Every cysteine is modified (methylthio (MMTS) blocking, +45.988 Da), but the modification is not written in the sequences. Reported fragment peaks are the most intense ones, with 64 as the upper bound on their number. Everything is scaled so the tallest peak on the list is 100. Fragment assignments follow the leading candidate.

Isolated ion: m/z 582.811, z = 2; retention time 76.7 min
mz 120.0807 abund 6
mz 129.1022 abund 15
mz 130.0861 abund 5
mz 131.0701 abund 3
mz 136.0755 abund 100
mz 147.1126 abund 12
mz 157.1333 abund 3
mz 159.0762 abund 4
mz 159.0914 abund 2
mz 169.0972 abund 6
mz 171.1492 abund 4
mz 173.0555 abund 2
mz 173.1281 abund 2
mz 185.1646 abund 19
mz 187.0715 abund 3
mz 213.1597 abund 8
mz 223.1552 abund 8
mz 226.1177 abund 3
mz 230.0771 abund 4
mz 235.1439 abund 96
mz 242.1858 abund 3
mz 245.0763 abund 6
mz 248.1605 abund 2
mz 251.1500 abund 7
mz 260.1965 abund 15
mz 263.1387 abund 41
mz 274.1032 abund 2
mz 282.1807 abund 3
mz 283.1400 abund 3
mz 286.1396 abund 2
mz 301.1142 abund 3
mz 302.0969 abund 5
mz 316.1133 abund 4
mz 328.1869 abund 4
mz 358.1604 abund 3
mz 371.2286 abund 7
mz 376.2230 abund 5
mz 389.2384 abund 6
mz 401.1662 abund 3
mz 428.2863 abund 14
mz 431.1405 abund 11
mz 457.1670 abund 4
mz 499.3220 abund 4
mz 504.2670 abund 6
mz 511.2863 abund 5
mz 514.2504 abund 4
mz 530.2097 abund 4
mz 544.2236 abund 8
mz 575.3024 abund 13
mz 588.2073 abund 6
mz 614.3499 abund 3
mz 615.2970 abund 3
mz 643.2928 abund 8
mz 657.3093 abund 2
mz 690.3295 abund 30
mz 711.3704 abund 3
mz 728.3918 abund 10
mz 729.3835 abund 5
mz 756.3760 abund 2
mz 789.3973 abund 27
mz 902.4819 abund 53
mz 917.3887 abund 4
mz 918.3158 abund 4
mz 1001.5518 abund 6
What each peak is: 147.11 is y1+, 260.20 is y2+, 389.24 is y3+, 504.27 is y4+, 575.30 is y5+, 690.33 is y6+, 789.40 is y7+, 902.48 is y8+, 1001.55 is y9+, 263.14 is b2+, 376.22 is b3+, 129.10 is y1-H2O+, 130.09 is y1-NH3+, 242.19 is y2-H2O+, 371.23 is y3-H2O+, 235.14 is a2+, 159.08 is internal DA-CO, 185.16 is internal VL-CO, 187.07 is internal DA, 213.16 is internal VL, 245.08 is internal DE, 286.14 is internal VDA, 302.10 is internal DAD, 316.11 is internal ADE, 328.19 is internal LVD, 358.16 is internal DEL, 401.17 is internal VDAD, 431.14 is internal DADE, 136.08 is imm. Y
Shortlist:
1. YVLVDADELK [0.99]
Mods: none
Theoretical neutral mass: 1163.6074 Da
Explained intensity: 77%
Bond coverage: 9 of 9
Observed mass: 1163.607 Da
Stretches of unproven order: none

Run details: Species of origin: Marchantia polymorpha. The enzyme used for digestion was trypsin. Mass spectrometer Orbitrap Exploris 480, fragmentation HCD.